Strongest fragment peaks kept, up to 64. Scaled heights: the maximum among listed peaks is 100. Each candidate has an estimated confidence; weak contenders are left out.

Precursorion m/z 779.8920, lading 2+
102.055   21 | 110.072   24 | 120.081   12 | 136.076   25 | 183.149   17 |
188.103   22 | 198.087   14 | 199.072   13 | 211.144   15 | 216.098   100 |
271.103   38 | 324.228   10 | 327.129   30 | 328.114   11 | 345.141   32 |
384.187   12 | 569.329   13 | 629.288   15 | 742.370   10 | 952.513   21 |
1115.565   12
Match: NTEVYPILSSALHD (99%)
Chemical formula: C69H107N17O24
Monoisotopic mass: 1557.7675 Da
Error: +1.3 ppm
Bond coverage: 8 of 13
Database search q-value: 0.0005
Measured neutral mass: 1557.769 Da
Termini: one end was not made by the enzyme
Order not shown by the fragments: N1-T2, P6-I7, S9-A11, H13-D14
Marked peaks: imm(E) at 102.055; imm(H) at 110.072; imm(Y) at 136.076; internal-PI-CO at 183.149; a2 at 188.103; b2-H2O at 198.087; b2-NH3 at 199.072; internal-PI at 211.144; b2 at 216.098; y2 at 271.103; internal-PIL at 324.228; b3-H2O at 327.129; b3-NH3 at 328.114; b3 at 345.141; y3 at 384.187; internal-PILSSA at 569.329; y6 at 629.288; y7 at 742.370; y9 at 952.513; y10 at 1115.565

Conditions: Biological source: Rattus norvegicus. Conditions of this sample: method: nanoLC-MS/MS, data-dependent acquisition, label-free. The protease used was trypsin.